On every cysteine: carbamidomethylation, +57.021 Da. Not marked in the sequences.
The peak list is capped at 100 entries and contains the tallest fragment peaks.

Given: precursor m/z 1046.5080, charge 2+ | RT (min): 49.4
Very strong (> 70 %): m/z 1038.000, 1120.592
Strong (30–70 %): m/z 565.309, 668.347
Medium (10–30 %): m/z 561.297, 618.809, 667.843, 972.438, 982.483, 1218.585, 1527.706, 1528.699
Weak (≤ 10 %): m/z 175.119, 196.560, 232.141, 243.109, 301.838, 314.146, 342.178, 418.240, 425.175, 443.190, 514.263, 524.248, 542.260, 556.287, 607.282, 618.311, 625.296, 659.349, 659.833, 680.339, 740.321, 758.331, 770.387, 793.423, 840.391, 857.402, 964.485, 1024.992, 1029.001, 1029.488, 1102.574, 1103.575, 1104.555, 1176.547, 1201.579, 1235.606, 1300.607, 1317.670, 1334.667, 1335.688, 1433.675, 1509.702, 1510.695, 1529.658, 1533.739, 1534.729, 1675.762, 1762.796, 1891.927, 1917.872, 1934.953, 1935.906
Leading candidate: EAGGQVTDVN[Deamidated]GNRLDFSVGR
Assignment confidence: 0.99
Competing matches: n/a
Elemental formula: C86H138N28O33
Calculated mass: 2090.9981 Da
Mass error: +1.6 ppm
Bond coverage: 12 of 19
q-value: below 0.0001
Protein: 3'(2'),5'-bisphosphate nucleotidase (SMACR_00652, A0A8S8ZY43)
Location: 383-402
Measured neutral mass: 2091.001 Da
Order not fixed by the main ion series: E1-A2, G3-Q5, T7-D8, G11-R13, S17-V18
Labelled peaks: 175.119 is y1+, 232.141 is y2+, 243.109 is internal-GGQ, 314.146 is internal-AGGQ, 342.178 is internal-GGQV, 418.240 is y4+, 425.175 is b5-H2O+, 443.190 is b5+, 514.263 is a6+, 524.248 is b6-H2O+, 542.260 is b6+, 565.309 is y5+, 618.311 is y11++, 625.296 is b7-H2O+, 667.843 is y12++, 680.339 is y6+, 740.321 is b8-H2O+, 758.331 is b8+, 793.423 is y7+, 857.402 is b9+, 972.438 is b10+, 1038.000 is parent-NH3++, 1102.574 is y10-H2O+, 1103.575 is y10-NH3+, 1120.592 is y10+, 1218.585 is y11-NH3+, 1235.606 is y11+, 1317.670 is y12-NH3+, 1334.667 is y12+, 1509.702 is b15-H2O+, 1510.695 is b15-NH3+, 1527.706 is b15+, 1533.739 is y14-NH3+, 1891.927 is y18+, 1917.872 is b19+

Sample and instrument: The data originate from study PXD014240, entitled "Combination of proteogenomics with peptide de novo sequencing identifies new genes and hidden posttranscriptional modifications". The sample was obtained from Sordaria macrospora. Recorded for this sample: strain: R19027 (wild type); genotype: wild type; genome: PRJNA391581; material: mycelium; time: 7 days; medium: BMM liquid medium; method: trypsin digestion, pH 8. Enzyme: trypsin.